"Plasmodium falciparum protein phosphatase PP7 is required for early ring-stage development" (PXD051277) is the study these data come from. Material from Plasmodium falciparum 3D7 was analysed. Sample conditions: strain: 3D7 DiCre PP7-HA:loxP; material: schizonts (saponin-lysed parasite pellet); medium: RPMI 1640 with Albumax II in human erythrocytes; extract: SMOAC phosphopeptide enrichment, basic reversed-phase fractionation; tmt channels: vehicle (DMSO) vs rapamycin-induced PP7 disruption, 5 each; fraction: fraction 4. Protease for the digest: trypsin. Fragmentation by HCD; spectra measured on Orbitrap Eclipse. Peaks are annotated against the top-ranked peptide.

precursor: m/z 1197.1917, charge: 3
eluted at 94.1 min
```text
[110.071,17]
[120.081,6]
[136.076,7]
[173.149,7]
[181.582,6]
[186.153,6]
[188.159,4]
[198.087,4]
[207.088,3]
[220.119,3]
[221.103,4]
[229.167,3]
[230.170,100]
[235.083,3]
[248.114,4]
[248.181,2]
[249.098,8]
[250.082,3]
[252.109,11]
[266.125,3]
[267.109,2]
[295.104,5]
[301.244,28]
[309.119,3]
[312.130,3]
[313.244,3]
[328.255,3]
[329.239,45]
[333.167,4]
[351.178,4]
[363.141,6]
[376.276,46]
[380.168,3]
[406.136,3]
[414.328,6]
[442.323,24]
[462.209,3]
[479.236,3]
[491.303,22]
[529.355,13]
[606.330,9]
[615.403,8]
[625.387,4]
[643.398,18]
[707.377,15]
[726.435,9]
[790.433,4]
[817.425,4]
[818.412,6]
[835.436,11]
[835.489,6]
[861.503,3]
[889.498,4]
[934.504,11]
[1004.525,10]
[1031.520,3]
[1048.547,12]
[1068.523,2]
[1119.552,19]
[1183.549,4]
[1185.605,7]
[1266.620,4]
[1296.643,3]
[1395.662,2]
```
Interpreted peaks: 110.071 immonium H | 120.081 immonium F | 136.076 immonium Y | 230.170 intact tag | 252.109 internal HN | 266.125 internal QH | 301.244 a1 | 329.239 b1 | 351.178 internal HNV | 376.276 y1 | 380.168 internal QHN | 414.328 a2 | 442.323 b2 | 479.236 internal QHNV | 491.303 y2 | 529.355 b3 | 606.330 y3 | 615.403 a4 | 625.387 b4-H2O | 643.398 b4 | 707.377 y4 | 726.435 b5-CH4SO | 790.433 b5 | 817.425 y5-H2O | 818.412 y5-NH3 | 835.436 y5 | 889.498 b6-CH4SO | 934.504 y6 | 1004.525 b7-CH4SO | 1031.520 y7-NH3 | 1048.547 y7 | 1068.523 b7 | 1119.552 b8-CH4SO | 1183.549 b8 | 1185.605 y8 | 1266.620 b9-CH4SO | 1296.643 y9-NH3 | 1395.662 b10-CH4SO
Best candidate: [TMT6plex]-VISNM[Oxidation]YDDFES[Phospho]NQT[Phospho]NIQHNVQTDDK[TMT6plex]
Estimated confidence: high
Not ruled out: n/a
PTMs: a TMT 6/10/11-plex tag on the N-terminus, oxidation on M5, phosphorylation on S11, phosphorylation on T14 and a TMT 6/10/11-plex tag on K25; Molecular formula: C139[13C]8H229N37[15N]2O59P2S; Theoretical neutral mass: 3588.5523 Da; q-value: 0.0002